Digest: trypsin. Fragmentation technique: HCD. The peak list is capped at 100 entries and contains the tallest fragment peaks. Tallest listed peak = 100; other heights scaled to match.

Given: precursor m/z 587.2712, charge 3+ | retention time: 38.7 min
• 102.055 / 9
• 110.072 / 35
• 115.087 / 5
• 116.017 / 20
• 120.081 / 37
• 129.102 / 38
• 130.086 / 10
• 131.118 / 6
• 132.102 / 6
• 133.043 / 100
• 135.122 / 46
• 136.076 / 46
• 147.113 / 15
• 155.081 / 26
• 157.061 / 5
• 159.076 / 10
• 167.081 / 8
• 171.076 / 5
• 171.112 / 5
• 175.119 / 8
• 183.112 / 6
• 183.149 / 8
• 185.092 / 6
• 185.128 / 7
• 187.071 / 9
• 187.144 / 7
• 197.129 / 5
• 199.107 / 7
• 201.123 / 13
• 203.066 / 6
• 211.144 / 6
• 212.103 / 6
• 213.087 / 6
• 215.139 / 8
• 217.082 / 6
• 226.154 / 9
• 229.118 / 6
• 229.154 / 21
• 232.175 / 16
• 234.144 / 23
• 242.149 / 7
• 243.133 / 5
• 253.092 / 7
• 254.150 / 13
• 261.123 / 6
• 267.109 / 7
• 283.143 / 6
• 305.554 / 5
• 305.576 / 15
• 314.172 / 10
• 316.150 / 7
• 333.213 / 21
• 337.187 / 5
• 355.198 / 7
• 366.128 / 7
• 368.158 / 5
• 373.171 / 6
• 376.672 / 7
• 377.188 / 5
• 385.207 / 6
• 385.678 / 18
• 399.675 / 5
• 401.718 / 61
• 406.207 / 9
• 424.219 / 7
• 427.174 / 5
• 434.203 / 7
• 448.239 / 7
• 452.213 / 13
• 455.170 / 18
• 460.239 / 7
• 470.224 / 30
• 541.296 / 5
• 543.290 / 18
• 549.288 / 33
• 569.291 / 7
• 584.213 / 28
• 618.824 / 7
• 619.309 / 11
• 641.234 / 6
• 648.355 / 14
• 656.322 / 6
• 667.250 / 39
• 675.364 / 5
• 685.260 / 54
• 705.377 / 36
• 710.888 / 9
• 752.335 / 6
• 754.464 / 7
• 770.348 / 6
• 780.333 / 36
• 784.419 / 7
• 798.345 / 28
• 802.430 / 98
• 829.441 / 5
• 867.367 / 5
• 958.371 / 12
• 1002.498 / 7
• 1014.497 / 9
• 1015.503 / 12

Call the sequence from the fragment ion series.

The neutral mass of the precursor (m/z 587.2712, 3+) is 1758.792 Da.

y series (read from the C-terminus; start 19.018, water plus a proton):
y1 147.113: +128.095 = K
y2 234.144: +87.031 = S
y3 333.213: +99.069 = V
y4 448.239: +115.026 = D
y5 549.288: +101.049 = T
y6 648.355: +99.067 = V
y7 705.377: +57.022 = G
y8 802.430: +97.053 = P
Whole peptide (MH+) minus the last y ion: 957.37 = a gap (residues unknown)

Reading the b ions from the N-terminus, with a proton (1.007) as the start:
b 187.071: +186.064 = a gap that could be W, or A + D, or E + G
b 455.170: +268.099 = a gap that could be H + M
b 584.213: +129.043 = E
b 685.260: +101.047 = T
b 798.345: +113.085 = L/I
b 958.371: +160.026 = C(+57.02)

These singly charged ions give only part of the sequence: (186.064 Da)(268.099 Da)ETLC[+57.0215]PGVTDVSK. Each L may be isoleucine.

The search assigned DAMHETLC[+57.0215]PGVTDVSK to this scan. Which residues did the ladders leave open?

186.064: DA, 186.064 by calculation
268.099: MH, 268.099 by calculation
The peptide's calculated mass is 1758.792 Da.

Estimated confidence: 99%
Ions assigned: 102.055 = immonium E | 110.072 = immonium H | 129.102 = y1-H2O | 130.086 = y1-NH3 | 133.043 = immonium C(cam) | 147.113 = y1 | 155.081 = int. PG | 159.076 = a2 | 183.112 = int. VT-H2O | 187.071 = b2 | 187.144 = int. TL-CO | 197.129 = int. TL-H2O | 201.123 = int. VT | 215.139 = int. TL | 217.082 = int. TD | 234.144 = y2 | 254.150 = int. PGV | 267.109 = int. HE | 316.150 = int. VTD | 333.213 = y3 | 355.198 = int. PGVT | 368.158 = int. HET | 373.171 = int. GVTD | 399.675 = b7 2+ | 401.718 = y8 2+ | 427.174 = a4 | 448.239 = y4 | 455.170 = b4 | 470.224 = int. PGVTD | 549.288 = y5 | 569.291 = int. PGVTDV | 584.213 = b5 | 648.355 = y6 | 667.250 = b6-H2O | 685.260 = b6 | 705.377 = y7 | 770.348 = a7 | 780.333 = b7-H2O | 784.419 = y8-H2O | 798.345 = b7 | 802.430 = y8 | 958.371 = b8